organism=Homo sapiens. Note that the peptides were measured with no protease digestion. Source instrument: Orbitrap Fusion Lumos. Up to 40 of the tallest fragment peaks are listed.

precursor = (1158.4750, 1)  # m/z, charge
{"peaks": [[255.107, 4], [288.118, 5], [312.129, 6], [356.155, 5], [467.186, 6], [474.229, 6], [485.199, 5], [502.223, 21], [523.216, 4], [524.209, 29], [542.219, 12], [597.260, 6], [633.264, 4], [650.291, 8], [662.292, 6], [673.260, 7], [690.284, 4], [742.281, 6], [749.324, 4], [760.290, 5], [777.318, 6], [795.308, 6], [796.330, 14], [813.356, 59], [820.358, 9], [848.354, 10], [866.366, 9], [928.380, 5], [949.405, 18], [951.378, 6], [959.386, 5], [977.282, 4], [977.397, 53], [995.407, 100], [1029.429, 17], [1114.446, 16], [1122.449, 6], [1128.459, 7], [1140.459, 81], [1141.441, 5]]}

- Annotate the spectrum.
  813.36 (y7); 928.38 (y8); 1029.43 (y9); 502.22 (b4); 690.28 (b6); 777.32 (b7); 848.35 (b8); 977.40 (b9); 796.33 (y7-NH3); 542.22 (b5-NH3); 673.26 (b6-NH3); 760.29 (b7-NH3); 959.39 (b9-H2O); 474.23 (a4); 662.29 (a6); 749.32 (a7); 820.36 (a8); 949.41 (a9); 1140.46 (parent-H2O); 1141.44 (parent-NH3); 288.12 (SAE internal)

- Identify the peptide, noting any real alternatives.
  ETDRGMSAEY
Confidence in the match: 99%

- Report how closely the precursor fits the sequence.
  +1.6 ppm, based on a calculated m/z of 1158.4732.

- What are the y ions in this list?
  y7, y8 and y9.

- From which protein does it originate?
  Sorting and assembly machinery component 50 homolog (SAMM50, Q9Y512), residues 206 to 215.